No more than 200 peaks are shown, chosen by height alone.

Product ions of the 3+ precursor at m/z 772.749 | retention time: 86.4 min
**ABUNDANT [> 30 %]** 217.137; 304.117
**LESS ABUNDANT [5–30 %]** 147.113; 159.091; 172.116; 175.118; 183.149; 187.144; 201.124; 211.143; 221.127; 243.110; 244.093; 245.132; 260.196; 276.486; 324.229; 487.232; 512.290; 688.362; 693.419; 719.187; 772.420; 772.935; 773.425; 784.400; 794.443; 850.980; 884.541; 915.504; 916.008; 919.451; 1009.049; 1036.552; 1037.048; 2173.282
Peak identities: 147.113 -> y(1) +K, 260.196 -> y(2) +L, 688.362 -> y(12)²⁺, 794.443 -> y(14)²⁺ +LV, 850.980 -> y(15)²⁺ +I, 915.504 -> y(16)²⁺ +E, 1036.552 -> y(19)²⁺ +GGQ, 245.132 -> b(2) +ML, 487.232 -> b(5) +GGQ, 217.137 -> a(2), 183.149 -> PL-CO internal, 201.124 -> TV internal, 211.143 -> PL internal, 243.110 -> GGQ internal, 916.008 -> y(16)²⁺+i, 1037.048 -> y(19)²⁺+i
Rank 1: MLGGQEILVPLRDSMTVSELK (0.90)
Modified residues: none
Bonds covered: 7 of 20
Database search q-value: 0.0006
From protein: Ubiquitin-like protein ISG15 (ISG15, O02741)
Location: 9-29
Organism: Bos taurus

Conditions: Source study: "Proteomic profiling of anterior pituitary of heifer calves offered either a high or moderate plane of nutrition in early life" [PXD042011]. Species of origin: Bos taurus. Recorded for this sample: material: anterior pituitary; time: 21 weeks of age. Protein cleavage by trypsin. Instrument = Q Exactive HF; fragmentation = HCD.